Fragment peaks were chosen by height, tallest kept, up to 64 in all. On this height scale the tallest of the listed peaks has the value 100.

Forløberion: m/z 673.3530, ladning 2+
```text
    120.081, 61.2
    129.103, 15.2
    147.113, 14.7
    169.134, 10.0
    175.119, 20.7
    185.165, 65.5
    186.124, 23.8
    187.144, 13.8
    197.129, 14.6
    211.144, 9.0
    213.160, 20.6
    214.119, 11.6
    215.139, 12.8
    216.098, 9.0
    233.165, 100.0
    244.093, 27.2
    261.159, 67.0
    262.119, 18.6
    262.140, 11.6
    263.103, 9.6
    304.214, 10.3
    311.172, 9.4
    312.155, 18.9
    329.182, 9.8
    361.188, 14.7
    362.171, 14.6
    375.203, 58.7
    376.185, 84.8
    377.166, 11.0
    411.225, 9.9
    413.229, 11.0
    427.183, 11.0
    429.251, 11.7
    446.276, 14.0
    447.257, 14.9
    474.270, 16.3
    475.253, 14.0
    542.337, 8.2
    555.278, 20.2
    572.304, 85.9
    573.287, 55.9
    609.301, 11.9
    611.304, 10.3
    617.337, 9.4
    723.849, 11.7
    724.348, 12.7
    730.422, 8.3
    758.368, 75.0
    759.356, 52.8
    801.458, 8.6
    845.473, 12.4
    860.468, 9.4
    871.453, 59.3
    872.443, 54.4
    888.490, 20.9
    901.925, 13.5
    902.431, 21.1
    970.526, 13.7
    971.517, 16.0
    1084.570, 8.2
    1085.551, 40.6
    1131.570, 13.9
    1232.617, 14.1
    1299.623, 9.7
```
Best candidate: IFNVLGEPVDN(+0.98)K
ID confidence: firm
PTMs: deamidation on N11
Calculated mass: 1344.6925 Da
Intensity explained: 44%
Measured neutral mass: 1344.691 Da
Fragment ions:
```text
    120.081, 61.2 "imm. F"
    129.103, 15.2 "y1-H2O"
    147.113, 14.7 "y1"
    169.134, 10.0 "n/a"
    175.119, 20.7 "n/a"
    185.165, 65.5 "n/a"
    186.124, 23.8 "n/a"
    187.144, 13.8 "n/a"
    197.129, 14.6 "n/a"
    211.144, 9.0 "n/a"
    213.160, 20.6 "n/a"
    214.119, 11.6 "n/a"
    215.139, 12.8 "n/a"
    216.098, 9.0 "n/a"
    233.165, 100.0 "a2"
    244.093, 27.2 "n/a"
    261.159, 67.0 "b2"
    262.119, 18.6 "n/a"
    262.140, 11.6 "y2"
    263.103, 9.6 "n/a"
    304.214, 10.3 "n/a"
    311.172, 9.4 "n/a"
    312.155, 18.9 "internal PVD"
    329.182, 9.8 "n/a"
    361.188, 14.7 "internal FNV"
    362.171, 14.6 "n/a"
    375.203, 58.7 "b3"
    376.185, 84.8 "n/a"
    377.166, 11.0 "y3"
    411.225, 9.9 "n/a"
    413.229, 11.0 "n/a"
    427.183, 11.0 "internal PVDN(+0.98)"
    429.251, 11.7 "n/a"
    446.276, 14.0 "a4"
    447.257, 14.9 "n/a"
    474.270, 16.3 "b4"
    475.253, 14.0 "n/a"
    542.337, 8.2 "n/a"
    555.278, 20.2 "y5-H2O"
    572.304, 85.9 "n/a"
    573.287, 55.9 "y5"
    609.301, 11.9 "n/a"
    611.304, 10.3 "n/a"
    617.337, 9.4 "n/a"
    723.849, 11.7 "n/a"
    724.348, 12.7 "n/a"
    730.422, 8.3 "n/a"
    758.368, 75.0 "n/a"
    759.356, 52.8 "y7"
    801.458, 8.6 "n/a"
    845.473, 12.4 "n/a"
    860.468, 9.4 "n/a"
    871.453, 59.3 "n/a"
    872.443, 54.4 "y8"
    888.490, 20.9 "n/a"
    901.925, 13.5 "n/a"
    902.431, 21.1 "n/a"
    970.526, 13.7 "n/a"
    971.517, 16.0 "y9"
    1084.570, 8.2 "b10"
    1085.551, 40.6 "y10"
    1131.570, 13.9 "n/a"
    1232.617, 14.1 "y11"
    1299.623, 9.7 "n/a"
```

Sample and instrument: The sample was taken from Synechocystis sp. PCC 6803 substr. GT-I. The sample: strain: PCC 6803 substrain GT-I; material: cells; medium: BG-11; setting: turbidostat photobioreactor, artificial day-night light regime, 7% CO2. Cleaved with trypsin. The peptide ions were fragmented by HCD; the mass spectrometer was Q Exactive HF.